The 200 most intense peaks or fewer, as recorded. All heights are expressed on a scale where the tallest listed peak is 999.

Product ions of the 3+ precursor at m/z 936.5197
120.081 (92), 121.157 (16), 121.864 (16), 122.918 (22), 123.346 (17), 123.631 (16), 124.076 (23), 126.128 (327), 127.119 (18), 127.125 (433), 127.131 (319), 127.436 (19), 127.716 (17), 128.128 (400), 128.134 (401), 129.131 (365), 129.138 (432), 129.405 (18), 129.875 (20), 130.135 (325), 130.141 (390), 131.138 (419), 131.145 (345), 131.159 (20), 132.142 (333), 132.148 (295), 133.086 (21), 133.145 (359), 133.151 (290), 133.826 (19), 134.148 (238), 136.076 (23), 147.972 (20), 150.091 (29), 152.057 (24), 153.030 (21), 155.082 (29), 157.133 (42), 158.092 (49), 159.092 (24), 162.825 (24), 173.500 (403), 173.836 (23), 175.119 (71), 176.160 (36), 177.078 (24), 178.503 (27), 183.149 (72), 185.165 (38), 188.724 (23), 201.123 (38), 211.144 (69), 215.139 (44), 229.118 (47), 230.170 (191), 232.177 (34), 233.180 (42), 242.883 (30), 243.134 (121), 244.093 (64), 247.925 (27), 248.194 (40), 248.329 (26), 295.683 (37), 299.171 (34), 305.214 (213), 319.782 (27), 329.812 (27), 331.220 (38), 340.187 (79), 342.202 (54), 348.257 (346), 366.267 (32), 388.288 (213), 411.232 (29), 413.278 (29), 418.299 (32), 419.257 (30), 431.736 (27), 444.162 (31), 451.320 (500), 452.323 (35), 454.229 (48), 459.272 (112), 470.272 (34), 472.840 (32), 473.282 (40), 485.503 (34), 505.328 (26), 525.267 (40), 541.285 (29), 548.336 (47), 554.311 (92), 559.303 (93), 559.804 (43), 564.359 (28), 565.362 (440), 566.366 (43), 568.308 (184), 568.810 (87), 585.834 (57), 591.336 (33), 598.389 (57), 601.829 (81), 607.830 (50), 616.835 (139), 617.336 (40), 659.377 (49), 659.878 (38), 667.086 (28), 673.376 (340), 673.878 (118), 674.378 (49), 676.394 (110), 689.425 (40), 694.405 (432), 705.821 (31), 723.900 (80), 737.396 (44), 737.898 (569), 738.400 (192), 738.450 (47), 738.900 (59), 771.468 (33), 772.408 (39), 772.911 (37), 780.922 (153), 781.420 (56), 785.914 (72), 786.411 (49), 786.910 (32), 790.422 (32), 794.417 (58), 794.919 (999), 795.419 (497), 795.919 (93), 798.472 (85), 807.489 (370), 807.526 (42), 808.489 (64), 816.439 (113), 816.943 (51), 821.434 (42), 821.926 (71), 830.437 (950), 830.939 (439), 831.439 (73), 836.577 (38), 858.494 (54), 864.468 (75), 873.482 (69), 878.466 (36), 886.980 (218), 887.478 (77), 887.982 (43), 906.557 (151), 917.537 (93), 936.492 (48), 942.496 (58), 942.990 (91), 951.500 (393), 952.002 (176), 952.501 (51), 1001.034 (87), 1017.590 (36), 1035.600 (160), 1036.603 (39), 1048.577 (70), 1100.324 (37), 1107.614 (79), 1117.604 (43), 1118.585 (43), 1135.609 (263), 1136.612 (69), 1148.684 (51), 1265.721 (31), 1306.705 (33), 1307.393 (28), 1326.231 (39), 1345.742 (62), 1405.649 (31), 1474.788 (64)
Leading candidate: (tmtpro)-REVVEMSPLENAIEVLENK(tmtpro) 99%
Modified residues: a TMTpro tag on the N-terminus and a TMTpro tag on K19 | Calculated mass: 2806.5396 Da | Share of listed intensity explained: 79% | Protein's organism: Rattus norvegicus | Neutral mass: 2806.537 Da | Residues the ladder does not order: R1-E2, V4-E5
Fragment matches:
451.32,y1
565.36,y2
694.41,y3
807.49,y4
906.56,y5
1035.60,y6
1148.68,y7
295.68,b2^2
689.43,b3
917.54,b5
459.27,b5^2
1048.58,b6
1135.61,b7
568.31,b7^2
616.84,b8^2
1345.74,b9
673.38,b9^2
1474.79,b10
737.90,b10^2
794.92,b11^2
830.44,b12^2
886.98,b13^2
951.50,b14^2
1001.03,b15^2
548.34,y2-NH3
676.39,y3-H2O
1017.59,y6-H2O
771.47,b4-NH3
1117.60,b7-H2O
1118.59,b7-NH3
559.30,b7-H2O^2
607.83,b8-H2O^2
785.91,b11-H2O^2
821.43,b12-H2O^2
821.93,b12-NH3^2
878.47,b13-NH3^2
942.50,b14-H2O^2
942.99,b14-NH3^2
1107.61,a7
183.15,internal-PL-CO
201.12,internal-EV-CO
211.14,internal-PL
215.14,internal-LE-CO
229.12,internal-EV
243.13,internal-LE
244.09,internal-EN
299.17,internal-NAI
340.19,internal-PLE
342.20,internal-IEV
454.23,internal-PLEN
525.27,internal-PLENA
305.21,intact tag
126.13,tag reporter
127.12,tag reporter
127.13,tag reporter
127.13,tag reporter
128.13,tag reporter
128.13,tag reporter
129.13,tag reporter
129.14,tag reporter
130.14,tag reporter
130.14,tag reporter
131.14,tag reporter
131.15,tag reporter
132.14,tag reporter
132.15,tag reporter
133.15,tag reporter
133.15,tag reporter
134.15,tag reporter
452.32,y1 M+1
559.80,b7-H2O^2 M+1
566.37,y2 M+1
568.81,b7^2 M+1
617.34,b8^2 M+1
673.88,b9^2 M+1
674.38,b9^2 M+2
738.40,b10^2 M+1
738.90,b10^2 M+2
786.41,b11-H2O^2 M+1
786.91,b11-H2O^2 M+2
795.42,b11^2 M+1
795.92,b11^2 M+2
808.49,y4 M+1
830.94,b12^2 M+1
831.44,b12^2 M+2
887.48,b13^2 M+1
887.98,b13^2 M+2
952.00,b14^2 M+1
952.50,b14^2 M+2
1036.60,y6 M+1
1136.61,b7 M+1

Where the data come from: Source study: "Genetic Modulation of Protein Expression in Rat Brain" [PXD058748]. The sample comes from Rattus norvegicus. The sample: material: whole brain. The proteins underwent trypsin digestion. Fragment spectra were generated by HCD and measured on Orbitrap Fusion.